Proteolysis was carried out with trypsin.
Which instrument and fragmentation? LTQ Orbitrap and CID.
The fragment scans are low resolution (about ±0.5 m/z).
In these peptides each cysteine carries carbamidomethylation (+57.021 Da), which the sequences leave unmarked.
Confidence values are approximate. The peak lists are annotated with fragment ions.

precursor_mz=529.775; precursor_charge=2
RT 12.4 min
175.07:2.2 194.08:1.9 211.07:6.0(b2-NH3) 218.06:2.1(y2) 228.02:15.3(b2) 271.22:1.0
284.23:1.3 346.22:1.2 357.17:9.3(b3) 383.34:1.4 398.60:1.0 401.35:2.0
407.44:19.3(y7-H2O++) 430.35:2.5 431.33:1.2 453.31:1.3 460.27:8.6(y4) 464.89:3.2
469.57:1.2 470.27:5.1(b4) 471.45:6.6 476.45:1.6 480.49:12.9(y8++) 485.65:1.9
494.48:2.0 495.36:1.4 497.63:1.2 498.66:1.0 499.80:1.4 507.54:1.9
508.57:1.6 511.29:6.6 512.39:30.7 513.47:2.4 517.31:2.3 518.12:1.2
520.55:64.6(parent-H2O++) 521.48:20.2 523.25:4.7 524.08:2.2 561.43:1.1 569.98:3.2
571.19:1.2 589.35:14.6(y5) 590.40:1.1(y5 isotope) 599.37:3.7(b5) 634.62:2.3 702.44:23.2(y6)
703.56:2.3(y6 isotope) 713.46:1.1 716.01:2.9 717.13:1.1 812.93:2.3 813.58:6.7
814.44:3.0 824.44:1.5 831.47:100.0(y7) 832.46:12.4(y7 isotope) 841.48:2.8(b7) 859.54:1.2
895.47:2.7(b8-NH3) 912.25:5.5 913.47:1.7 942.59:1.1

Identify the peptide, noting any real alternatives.
1. VQELENQAK: 99%

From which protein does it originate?
Non-muscle myosin II heavy chain (Q8SWQ7), residues 1802 to 1810.

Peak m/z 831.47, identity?
For m/z 831.47, the assignment is y7: the last 7 residues (ELENQAK), charge 1+.

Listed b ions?
b2, b3, b4, b5 and b7.